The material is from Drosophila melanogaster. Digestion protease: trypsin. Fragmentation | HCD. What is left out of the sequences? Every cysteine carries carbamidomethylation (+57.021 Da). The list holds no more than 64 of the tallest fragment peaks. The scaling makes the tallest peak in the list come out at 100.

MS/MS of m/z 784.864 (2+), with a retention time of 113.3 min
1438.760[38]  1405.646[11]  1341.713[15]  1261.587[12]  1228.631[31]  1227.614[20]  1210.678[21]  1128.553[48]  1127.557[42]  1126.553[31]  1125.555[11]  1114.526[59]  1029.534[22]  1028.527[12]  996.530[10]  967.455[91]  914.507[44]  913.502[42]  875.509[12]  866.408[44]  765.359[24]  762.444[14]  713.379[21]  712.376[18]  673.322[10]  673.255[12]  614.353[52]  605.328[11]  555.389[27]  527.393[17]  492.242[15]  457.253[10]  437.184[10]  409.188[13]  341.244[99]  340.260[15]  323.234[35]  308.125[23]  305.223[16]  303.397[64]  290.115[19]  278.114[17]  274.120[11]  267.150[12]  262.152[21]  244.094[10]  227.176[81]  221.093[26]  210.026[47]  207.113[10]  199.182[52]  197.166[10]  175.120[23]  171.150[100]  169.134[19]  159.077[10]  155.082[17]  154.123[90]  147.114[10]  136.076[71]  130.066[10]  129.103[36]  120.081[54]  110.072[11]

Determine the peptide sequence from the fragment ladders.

Precursor: m/z 784.864; charge: 2+; neutral mass: 1567.713 Da.

y series from the C-terminal end, starting value H2O + H+ (19.018):
y1 175.120: +156.102 = R
y2 262.152: +87.032 = S
y4 492.242: +230.090 = a gap that fits E + T, or M + V (order open)
y5 605.328: +113.086 = L/I
y6 765.359: +160.031 = C(+57.02)
y7 866.408: +101.049 = T
y8 967.455: +101.047 = T
y9 1114.526: +147.071 = F
y10 1261.587: +147.061 = F
y12 1405.646: +144.059 = a gap that fits G + S (order open)
Step from the final y ion to the whole peptide (MH+): 163.07 = Y

Reading the b ions from the N-terminus, with a proton (1.007) as the start:
b2 221.093: +220.086 = a gap that fits G + Y (order open)
b3 308.125: +87.032 = S

Given the precursor mass, the b ion at 221.093 and the y ion at 1405.646 break bonds that are 57.01 apart: G

What the steps support is YGSFFTTCL[230.090]SR; they leave the rest open. L stands for leucine or isoleucine, which have the same mass.

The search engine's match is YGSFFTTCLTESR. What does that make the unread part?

Gap 230.090 -> TE (230.090)
Calculated mass 1567.698 Da; observed 1567.713 Da.

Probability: 0.99
Ion assignments:
* 120.081 = immonium F
* 136.076 = immonium Y
* 175.120 = y1
* 221.093 = b2
* 262.152 = y2
* 290.115 = b3-H2O
* 308.125 = b3
* 437.184 = b4-H2O
* 492.242 = y4
* 605.328 = y5
* 765.359 = y6
* 866.408 = y7
* 967.455 = y8
* 1114.526 = y9
* 1261.587 = y10
* 1405.646 = y12